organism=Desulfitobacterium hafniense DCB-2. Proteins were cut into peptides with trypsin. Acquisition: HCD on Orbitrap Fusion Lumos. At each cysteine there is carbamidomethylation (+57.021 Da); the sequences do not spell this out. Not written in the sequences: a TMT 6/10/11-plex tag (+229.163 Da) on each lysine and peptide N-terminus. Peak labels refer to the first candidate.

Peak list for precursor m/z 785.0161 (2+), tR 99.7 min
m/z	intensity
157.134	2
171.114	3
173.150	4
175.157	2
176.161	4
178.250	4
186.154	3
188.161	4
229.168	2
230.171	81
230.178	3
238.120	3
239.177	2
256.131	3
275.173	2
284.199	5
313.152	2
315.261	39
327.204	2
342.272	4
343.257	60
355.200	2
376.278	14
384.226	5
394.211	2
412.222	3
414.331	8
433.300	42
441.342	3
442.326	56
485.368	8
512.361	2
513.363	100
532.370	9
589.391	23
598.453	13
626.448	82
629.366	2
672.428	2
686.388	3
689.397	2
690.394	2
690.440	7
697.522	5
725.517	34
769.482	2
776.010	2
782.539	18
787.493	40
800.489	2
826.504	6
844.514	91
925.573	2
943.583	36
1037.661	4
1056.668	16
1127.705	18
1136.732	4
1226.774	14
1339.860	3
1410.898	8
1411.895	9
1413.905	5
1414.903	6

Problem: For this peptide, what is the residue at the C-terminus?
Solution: K, lysine.

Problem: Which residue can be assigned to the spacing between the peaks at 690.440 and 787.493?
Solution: They sit 97.053 apart, and that matches proline (P) (residue mass 97.053).

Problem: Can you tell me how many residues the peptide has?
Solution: The peptide is 12 residues long.

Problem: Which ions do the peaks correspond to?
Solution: 171.114 is internal-VA | 230.171 is intact tag | 238.120 is internal-GPT-18 | 256.131 is internal-GPT | 284.199 is internal-VAL | 313.152 is internal-GPTG | 315.261 is a1 | 343.257 is b1 | 355.200 is internal-VGPT | 376.278 is y1 | 412.222 is internal-PTGVG | 414.331 is a2 | 433.300 is y2 | 442.326 is b2 | 485.368 is a3 | 513.363 is b3 | 532.370 is y3 | 589.391 is y4 | 598.453 is a4 | 626.448 is b4 | 672.428 is y5-18 | 690.440 is y5 | 697.522 is a5 | 725.517 is b5 | 769.482 is y6-18 | 776.010 is prec-18^2 | 782.539 is b6 | 787.493 is y6 | 826.504 is y7-18 | 844.514 is y7 | 925.573 is y8-18 | 943.583 is y8 | 1037.661 is b9 | 1056.668 is y9 | 1127.705 is y10 | 1136.732 is b10 | 1226.774 is y11

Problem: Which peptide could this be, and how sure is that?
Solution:
1. IVALVGPTGVGK	99%